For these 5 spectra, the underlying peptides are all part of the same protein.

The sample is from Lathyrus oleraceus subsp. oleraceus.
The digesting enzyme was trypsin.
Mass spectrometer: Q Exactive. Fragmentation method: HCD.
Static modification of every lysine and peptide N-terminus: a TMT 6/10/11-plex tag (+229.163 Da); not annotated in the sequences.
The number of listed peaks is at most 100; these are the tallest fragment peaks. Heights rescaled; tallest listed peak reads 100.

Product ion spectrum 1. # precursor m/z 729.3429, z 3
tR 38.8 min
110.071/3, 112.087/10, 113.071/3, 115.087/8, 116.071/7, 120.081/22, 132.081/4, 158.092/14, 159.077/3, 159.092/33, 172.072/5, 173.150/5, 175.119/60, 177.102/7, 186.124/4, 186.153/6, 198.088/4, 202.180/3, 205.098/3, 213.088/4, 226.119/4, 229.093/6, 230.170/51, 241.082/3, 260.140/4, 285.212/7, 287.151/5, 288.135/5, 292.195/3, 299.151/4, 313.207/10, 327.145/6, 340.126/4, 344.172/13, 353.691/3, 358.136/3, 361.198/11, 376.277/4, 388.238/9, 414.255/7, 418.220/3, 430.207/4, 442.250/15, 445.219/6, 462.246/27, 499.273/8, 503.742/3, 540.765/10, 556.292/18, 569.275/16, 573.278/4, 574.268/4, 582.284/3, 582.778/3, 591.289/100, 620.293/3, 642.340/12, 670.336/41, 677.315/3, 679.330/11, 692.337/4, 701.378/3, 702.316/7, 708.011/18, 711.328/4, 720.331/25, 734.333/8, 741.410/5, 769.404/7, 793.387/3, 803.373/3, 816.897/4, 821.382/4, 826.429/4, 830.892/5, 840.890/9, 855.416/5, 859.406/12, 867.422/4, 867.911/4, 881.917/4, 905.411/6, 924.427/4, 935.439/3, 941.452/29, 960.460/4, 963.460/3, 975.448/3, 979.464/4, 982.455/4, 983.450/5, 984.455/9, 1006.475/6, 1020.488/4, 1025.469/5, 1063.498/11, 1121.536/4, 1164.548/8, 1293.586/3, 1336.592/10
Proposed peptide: M[+15.9949]EGGNVGDTGFREETWR, very high
Fragment assignments:
y4	591.289
y1	175.119
intact tag	230.170
b5-64	670.336
Imm-W	159.092
b8-64	941.452
y3	462.246
y5	720.331
Imm-F	120.081
precursor-64^3	708.011
b4-64	556.292
b2-64	442.250
y1-17	158.092
y2-17	344.172
y6-17	859.406
y2	361.198
y8-17	1063.498
y8^2	540.765
Imm-R-17	112.087
y11-17	1336.592
y15^2	840.890
b3-64	499.273
b5	734.333
y9-17	1164.548
b6-64	769.404
y5-18	702.316
int GF-28	177.102
y7-17	1006.475
y3-17	445.219
y16^2	905.411
int GGN	229.093
int GN	172.072
int TW	288.135
int TW-28	260.140
y4-18	573.278
b7-64	826.429
y4-17	574.268
y6-17^2	430.207
y9-18^2	582.284
int GF	205.098
int TG	159.077
int EGGN	358.136
y14-18^2	803.373
y9-17^2	582.778
y7-17^2	503.742
b4	620.293
y11^2	677.315

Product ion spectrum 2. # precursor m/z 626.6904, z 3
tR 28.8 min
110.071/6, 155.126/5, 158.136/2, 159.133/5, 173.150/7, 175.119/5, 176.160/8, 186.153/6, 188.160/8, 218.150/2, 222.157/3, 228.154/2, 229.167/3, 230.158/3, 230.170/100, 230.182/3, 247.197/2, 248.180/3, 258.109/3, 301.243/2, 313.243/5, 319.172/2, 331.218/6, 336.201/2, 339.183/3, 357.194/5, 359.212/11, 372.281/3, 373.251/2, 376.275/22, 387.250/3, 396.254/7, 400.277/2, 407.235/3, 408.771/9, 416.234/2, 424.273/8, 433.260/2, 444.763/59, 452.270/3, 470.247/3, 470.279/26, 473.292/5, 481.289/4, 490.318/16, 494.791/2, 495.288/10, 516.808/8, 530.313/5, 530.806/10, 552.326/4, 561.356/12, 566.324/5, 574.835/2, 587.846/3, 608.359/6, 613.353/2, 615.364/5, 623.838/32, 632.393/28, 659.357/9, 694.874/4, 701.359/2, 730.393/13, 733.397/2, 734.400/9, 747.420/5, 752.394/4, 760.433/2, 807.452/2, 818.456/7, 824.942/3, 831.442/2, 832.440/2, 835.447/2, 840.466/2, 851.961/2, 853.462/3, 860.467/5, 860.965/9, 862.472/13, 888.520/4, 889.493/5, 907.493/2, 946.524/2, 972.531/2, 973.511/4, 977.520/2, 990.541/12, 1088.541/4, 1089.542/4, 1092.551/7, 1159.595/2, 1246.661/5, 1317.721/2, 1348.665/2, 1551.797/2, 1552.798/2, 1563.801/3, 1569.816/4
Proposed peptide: EGKDTAADAANK, very high
Fragment assignments:
intact tag	230.170
b4^2	444.763
b8^2	623.838
y4	632.393
y1	376.275
y2	490.318
y5-17	730.393
y3	561.356
y8	990.541
b1	359.212
b6^2	530.806
b5^2	495.288
b9^2	659.357
y6	818.456
a1	331.218
y5	747.420
b8	1246.661
y2-17	473.292
y7	889.493
b7^2	566.324
y4-17	615.364
int GKD	530.313
b4	888.520
b10^2	694.874
y9-17 13C	1089.542
y9-17	1088.541
y8-17	973.511
int AAD	258.109
b3^2	387.250
b2	416.234
y11^2	760.433
b5-17	972.531

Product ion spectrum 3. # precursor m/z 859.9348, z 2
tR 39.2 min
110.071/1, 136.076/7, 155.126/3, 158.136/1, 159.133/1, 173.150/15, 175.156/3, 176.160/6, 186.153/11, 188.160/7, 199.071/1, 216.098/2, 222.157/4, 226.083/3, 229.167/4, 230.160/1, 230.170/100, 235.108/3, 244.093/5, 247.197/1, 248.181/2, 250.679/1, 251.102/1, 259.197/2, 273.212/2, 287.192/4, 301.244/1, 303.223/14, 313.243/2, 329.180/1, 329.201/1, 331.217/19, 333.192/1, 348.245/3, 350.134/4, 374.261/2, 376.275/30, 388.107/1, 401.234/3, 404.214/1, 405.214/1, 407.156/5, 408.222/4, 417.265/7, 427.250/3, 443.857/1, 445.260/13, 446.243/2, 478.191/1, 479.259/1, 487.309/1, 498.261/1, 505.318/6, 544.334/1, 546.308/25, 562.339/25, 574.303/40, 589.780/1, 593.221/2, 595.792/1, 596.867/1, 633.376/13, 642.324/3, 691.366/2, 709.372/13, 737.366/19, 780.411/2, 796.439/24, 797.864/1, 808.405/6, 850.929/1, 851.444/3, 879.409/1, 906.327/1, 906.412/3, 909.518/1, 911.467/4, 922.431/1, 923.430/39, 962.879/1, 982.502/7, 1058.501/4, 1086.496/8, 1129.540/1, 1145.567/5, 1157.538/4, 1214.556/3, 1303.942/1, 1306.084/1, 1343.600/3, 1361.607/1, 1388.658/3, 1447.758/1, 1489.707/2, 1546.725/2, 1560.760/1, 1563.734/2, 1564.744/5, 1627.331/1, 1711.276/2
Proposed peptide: TNEYADYAGEK, very high
Fragment assignments:
intact tag	230.170
b3	574.303
b6	923.430
y1	376.275
y3	562.339
a3	546.308
y5	796.439
b4	737.366
b1	331.217
a1	303.223
a4	709.372
b2	445.260
y4	633.376
b7	1086.496
Imm-Y	136.076
y7	982.502
a2	417.265
y2	505.318
b5	808.405
int NE	244.093
int NEY	407.156
y8	1145.567
y6	911.467
b8	1157.538
a7	1058.501
int YAD	350.134
b10	1343.600
b2-18	427.250
b6-17	906.412
int NE-18	226.083
y10	1388.658
b9	1214.556
int YA	235.108
a5	780.411
int NE-28	216.098
int NEYA	478.191
precursor-18^2	850.929
a8	1129.540
y2-18	487.309
y3-18	544.334

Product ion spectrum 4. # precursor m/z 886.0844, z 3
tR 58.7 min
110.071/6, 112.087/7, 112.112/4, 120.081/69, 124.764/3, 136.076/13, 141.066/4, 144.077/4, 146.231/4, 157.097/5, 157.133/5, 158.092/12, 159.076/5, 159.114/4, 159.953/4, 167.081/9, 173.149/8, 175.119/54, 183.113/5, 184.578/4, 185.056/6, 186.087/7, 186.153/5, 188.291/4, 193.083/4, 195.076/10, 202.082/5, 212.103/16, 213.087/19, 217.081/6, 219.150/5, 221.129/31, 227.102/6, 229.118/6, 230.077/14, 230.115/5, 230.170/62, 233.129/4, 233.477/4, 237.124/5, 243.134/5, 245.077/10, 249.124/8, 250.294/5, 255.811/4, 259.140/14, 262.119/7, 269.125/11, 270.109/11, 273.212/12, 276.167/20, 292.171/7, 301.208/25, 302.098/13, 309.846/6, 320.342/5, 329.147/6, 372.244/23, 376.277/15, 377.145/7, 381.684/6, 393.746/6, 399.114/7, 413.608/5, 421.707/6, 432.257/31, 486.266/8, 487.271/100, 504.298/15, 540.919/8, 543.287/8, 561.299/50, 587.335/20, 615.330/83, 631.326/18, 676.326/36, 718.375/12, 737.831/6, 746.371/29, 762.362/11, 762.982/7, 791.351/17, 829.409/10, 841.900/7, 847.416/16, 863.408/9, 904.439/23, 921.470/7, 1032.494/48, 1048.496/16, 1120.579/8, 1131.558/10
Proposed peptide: AADQM[+15.9949]TGQTFNDVGALDDEGVTR, very high
Fragment assignments:
b3	487.271
b4	615.330
Imm-F	120.081
intact tag	230.170
y1	175.119
y5	561.299
y10	1032.494
y6	676.326
y4	432.257
int TF-28	221.129
b1	301.208
y8	904.439
b2	372.244
y2	276.167
a4	587.335
y7	791.351
int QT-18	212.103
b8	1048.496
int ND	230.077
y2-17	259.140
int DEG	302.098
a1	273.212
y1-17	158.092
b5	762.362
int DE	245.077
y11	1131.558
b6	863.408
int TF	249.124
y5-18	543.287
Imm-R-17	112.087
int FND	377.145
int FN	262.119
int GQ	186.087
int DE-28	217.081
int NDV	329.147
int LD	229.118
int TG	159.076
int ND-28	202.082
int VG	157.097
int QT	230.115
int TG-18	141.066

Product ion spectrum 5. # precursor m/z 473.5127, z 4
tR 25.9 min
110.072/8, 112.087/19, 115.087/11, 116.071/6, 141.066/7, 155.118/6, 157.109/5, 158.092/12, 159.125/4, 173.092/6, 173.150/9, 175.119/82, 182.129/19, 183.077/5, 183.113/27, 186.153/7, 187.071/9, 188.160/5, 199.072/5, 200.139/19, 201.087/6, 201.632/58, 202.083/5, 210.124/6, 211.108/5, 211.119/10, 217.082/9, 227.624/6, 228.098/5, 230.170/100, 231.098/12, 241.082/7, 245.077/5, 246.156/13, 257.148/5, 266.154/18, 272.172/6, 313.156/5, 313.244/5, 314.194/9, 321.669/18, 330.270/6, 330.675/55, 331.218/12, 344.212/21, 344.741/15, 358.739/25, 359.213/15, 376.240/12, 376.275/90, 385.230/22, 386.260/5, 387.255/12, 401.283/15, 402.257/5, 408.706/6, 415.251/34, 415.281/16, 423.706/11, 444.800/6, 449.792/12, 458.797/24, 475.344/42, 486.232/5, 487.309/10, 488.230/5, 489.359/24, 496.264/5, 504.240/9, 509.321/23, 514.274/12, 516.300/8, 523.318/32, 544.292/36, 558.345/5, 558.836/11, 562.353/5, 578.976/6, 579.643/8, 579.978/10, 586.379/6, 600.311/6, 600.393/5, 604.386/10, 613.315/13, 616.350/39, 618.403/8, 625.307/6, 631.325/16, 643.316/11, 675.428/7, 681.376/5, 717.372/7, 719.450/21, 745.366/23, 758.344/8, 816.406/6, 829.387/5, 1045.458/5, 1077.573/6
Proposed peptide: EKLSEADEEARR, very high
Fragment assignments:
intact tag	230.170
y1	175.119
y3^2	201.632
y5^2	330.675
b7^2	616.350
b5^2	523.318
b2^2	358.739
b4^2	458.797
y3-17	385.230
Imm-R-17	112.087
y4^2	266.154
y5-18^2	321.669
b3^2	415.281
b1	359.213
b4-18^2	449.792
y1-17	158.092
y4-17	514.274
y2	331.218
y7^2	423.706
b6^2	558.836
y5-17	643.316
y2-17	314.194
y6-17	758.344
y8^2	488.230
y4-18^2	257.148
y3	402.257
int EEAR	486.232
y9-17	1045.458
y1-18	157.109
y7-17	829.387
Probably mixed in: NAESNAEVK, 3+, precursor 473.93. Ions: y1 376.275, b2 415.251, y2 475.344, b3 544.292, y3 604.386, b4 631.325, y4 675.428, b5 745.366, b6 816.406

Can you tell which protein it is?
Late embryogenesis abundant protein ECP63-like domain-containing protein (KIW84_062107, A0A9D5A5D8, Pisum sativum).

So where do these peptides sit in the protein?
TNEYADYAGEK (179-189), EGKDTAADAANK (232-243), EKLSEADEEARR (290-301), MEGGNVGDTGFREETWR (303-319), AADQMTGQTFNDVGALDDEGVTR (342-364).

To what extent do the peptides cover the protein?
The protein has 373 residues and they cover 75 of them (20%).